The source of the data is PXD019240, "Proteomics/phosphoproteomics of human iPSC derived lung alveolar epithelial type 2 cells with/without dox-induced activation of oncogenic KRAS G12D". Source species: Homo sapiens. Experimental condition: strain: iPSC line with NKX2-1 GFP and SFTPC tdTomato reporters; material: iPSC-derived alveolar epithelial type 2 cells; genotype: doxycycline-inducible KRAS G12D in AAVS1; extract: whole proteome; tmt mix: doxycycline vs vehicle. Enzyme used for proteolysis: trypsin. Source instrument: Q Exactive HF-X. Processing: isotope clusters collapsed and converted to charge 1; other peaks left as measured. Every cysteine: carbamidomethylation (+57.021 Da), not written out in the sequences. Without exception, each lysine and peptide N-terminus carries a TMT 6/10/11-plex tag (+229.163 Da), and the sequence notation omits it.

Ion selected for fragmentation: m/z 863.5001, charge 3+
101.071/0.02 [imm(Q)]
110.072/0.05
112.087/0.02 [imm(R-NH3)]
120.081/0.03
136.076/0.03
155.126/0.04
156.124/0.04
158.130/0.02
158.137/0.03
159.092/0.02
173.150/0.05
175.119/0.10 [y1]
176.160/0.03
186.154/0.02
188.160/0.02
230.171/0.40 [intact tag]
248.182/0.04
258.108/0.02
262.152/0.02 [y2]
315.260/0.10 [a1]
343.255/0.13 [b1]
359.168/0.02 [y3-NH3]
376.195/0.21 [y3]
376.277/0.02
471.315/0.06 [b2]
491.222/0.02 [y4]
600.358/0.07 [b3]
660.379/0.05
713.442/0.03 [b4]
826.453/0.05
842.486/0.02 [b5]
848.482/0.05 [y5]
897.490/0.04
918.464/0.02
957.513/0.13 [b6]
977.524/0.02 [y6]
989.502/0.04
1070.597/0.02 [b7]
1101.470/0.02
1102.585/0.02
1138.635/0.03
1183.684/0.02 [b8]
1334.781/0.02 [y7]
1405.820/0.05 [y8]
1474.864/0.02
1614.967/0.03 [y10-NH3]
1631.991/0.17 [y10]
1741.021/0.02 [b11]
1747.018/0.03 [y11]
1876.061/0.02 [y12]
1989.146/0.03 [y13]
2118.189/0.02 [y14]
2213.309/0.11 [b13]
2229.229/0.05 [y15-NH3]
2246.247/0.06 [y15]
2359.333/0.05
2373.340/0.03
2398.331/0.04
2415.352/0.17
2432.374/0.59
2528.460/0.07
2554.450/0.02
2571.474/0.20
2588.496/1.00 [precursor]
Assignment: IQELEDLLAKEKDNSR [very strong, 99%]
Mods: only the fixed ones | Monoisotopic mass: 2587.4790 Da | Precursor error: -0.2 ppm | Intensity explained: 62% | Bond coverage: 15 of 15 | Taxon: Homo sapiens | Observed mass: 2587.478 Da